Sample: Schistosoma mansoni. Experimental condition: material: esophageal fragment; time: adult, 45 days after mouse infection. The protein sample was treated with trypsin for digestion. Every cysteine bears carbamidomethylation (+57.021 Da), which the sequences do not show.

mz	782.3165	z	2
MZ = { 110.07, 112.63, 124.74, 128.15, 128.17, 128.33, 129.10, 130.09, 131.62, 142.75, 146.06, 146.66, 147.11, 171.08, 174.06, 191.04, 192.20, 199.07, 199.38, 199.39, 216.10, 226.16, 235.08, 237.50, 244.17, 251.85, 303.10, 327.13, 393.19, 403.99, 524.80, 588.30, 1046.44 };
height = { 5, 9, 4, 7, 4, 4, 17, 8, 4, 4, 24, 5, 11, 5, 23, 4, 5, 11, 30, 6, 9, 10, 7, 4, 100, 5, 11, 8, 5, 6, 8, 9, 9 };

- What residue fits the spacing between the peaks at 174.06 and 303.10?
  Peak-to-peak difference 129.04; matches glutamate (E), residue mass 129.04.

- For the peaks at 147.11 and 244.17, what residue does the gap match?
  The residue matching the gap of 97.06 is proline (P), residue mass 97.05.

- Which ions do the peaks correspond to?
  y2 (244.17), a1 (146.06), b1 (174.06), y1-H2O (129.10), b2 (303.10), y1 (147.11), y2-H2O (226.16), internal-SQ (216.10), y9 (1046.44), y5 (588.30), y1-NH3 (130.09)

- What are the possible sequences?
  [Acetyl]-MESQDDNNTQDPK
Match confidence: confident
Also possible: none found

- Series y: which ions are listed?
  y1, y2, y5 and y9.